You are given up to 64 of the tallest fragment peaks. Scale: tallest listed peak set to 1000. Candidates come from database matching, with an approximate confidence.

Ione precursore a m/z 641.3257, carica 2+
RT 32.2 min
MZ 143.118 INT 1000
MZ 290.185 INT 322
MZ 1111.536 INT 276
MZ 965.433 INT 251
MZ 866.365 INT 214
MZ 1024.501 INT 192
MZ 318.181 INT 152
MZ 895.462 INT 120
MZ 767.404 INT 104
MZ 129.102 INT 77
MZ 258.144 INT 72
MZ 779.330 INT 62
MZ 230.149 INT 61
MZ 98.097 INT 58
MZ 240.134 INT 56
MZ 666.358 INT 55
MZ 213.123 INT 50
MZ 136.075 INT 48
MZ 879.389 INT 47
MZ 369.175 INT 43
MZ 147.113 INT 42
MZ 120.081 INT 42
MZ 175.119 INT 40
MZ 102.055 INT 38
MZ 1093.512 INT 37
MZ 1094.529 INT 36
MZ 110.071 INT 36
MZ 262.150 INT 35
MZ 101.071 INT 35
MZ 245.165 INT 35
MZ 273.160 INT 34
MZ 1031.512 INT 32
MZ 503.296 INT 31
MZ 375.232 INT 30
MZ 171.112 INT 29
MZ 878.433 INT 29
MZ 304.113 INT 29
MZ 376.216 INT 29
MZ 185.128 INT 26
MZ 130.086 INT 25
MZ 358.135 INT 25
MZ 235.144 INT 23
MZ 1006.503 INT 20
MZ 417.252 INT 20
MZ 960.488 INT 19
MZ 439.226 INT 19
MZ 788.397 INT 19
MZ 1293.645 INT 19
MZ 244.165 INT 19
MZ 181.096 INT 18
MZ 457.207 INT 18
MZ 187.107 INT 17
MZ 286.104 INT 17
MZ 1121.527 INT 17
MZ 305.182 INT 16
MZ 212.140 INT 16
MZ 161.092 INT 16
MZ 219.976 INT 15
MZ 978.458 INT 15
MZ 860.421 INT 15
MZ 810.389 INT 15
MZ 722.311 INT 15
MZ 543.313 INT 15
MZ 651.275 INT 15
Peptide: (cam)-ISEQTYQLSR (80%)
Assigned peaks:
  101.071 immonium Q
  102.055 immonium E
  136.075 immonium Y
  143.118 a1
  171.112 b1
  175.119 y1
  230.149 a2
  240.134 b2-H2O
  258.144 b2
  262.150 y2
  369.175 b3-H2O
  375.232 y3
  439.226 y7-H2O^2
  503.296 y4
  666.358 y5
  767.404 y6
  878.433 y7-NH3
  895.462 y7
  1006.503 y8-H2O
  1024.501 y8
  1093.512 y9-H2O
  1111.536 y9

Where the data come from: The sample was prepared from Homo sapiens. Sample conditions: material: frontal cortex; clinical group: normal. The protease here was trypsin. Instrument = Q Exactive HF; fragmentation = HCD.